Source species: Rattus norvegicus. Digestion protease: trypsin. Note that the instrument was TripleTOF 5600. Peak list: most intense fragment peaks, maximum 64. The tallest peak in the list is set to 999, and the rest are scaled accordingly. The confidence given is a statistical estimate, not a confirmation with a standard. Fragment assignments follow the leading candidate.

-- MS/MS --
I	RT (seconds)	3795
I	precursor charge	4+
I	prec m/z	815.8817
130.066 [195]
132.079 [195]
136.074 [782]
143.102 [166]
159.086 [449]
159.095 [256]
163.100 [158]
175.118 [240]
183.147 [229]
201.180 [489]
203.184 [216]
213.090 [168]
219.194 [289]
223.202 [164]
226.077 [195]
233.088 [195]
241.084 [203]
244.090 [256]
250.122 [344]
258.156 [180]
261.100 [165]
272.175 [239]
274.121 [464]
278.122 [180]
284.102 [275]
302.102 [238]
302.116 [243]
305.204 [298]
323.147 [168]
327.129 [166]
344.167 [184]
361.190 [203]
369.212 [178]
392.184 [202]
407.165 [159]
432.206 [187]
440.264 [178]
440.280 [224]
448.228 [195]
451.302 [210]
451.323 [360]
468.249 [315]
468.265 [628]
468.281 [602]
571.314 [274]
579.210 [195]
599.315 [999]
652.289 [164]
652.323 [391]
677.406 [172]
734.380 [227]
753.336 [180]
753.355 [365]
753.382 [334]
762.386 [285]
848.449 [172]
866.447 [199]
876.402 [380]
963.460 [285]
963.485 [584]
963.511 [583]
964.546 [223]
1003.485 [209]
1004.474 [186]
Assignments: 136.07 is imm(Y), 175.12 is y1, 344.17 is y2-NH3, 369.21 is PLTG internal, 440.28 is a1, 448.23 is y3, 468.28 is b1, 571.31 is a2, 599.32 is b2, 652.32 is y5, 734.38 is a3, 753.36 is y6, 762.39 is b3, 848.45 is y7-H2O, 866.45 is y7, 963.51 is y8, 1004.47 is b5
What it could be:
* [iTRAQ8plex]-YMYNQESVDWVGDYNEPLTGFSWR, 90%
Elemental formula: C142[13C]7H206N35[15N]O45S
Intensity explained: 34%
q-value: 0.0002
Neutral mass: 3259.498 Da
Order not fixed by the main ion series: N4-Q5, E6-E16, G20-F21, S22-W23